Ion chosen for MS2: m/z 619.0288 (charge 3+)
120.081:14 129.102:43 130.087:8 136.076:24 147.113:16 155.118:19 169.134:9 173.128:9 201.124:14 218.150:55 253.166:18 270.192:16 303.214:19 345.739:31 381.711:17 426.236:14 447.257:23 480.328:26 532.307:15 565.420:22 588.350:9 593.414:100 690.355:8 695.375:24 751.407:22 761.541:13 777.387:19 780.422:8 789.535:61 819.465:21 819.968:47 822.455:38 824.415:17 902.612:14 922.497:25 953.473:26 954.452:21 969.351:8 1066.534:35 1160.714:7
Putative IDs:
1. LRPLIPVLEEYKADAK (confidence 99%)
Modified residues: none
Elemental formula: C86H143N21O24
Matched intensity: 65%
Bonds covered: 11 of 15
Source protein: Noelin (OLFM1, Q99784)
Protein's organism: Homo sapiens
Observed mass: 1854.065 Da
Order not fixed by the main ion series: L1-R2, P3-L4, K12-D14
Peak identities:
120.081 14 unknown
129.102 43 y1-H2O+
130.087 8 y1-NH3+
136.076 24 Imm-Y
147.113 16 y1+
155.118 19 unknown
169.134 9 unknown
173.128 9 unknown
201.124 14 y2-NH3+
218.150 55 y2+
253.166 18 b2-NH3+
270.192 16 b2+
303.214 19 unknown
345.739 31 b6++
381.711 17 unknown
426.236 14 unknown
447.257 23 unknown
480.328 26 b4+
532.307 15 y5+
565.420 22 a5+
588.350 9 unknown
593.414 100 b5+
690.355 8 unknown
695.375 24 y6+
751.407 22 unknown
761.541 13 a7+
777.387 19 unknown
780.422 8 unknown
789.535 61 b7+
819.465 21 b14++
819.968 47 unknown
822.455 38 unknown
824.415 17 y7+
902.612 14 b8+
922.497 25 unknown
953.473 26 y8+
954.452 21 unknown
969.351 8 unknown
1066.534 35 y9+
1160.714 7 b10+

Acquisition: The sample comes from Homo sapiens. Acquired with HCD fragmentation.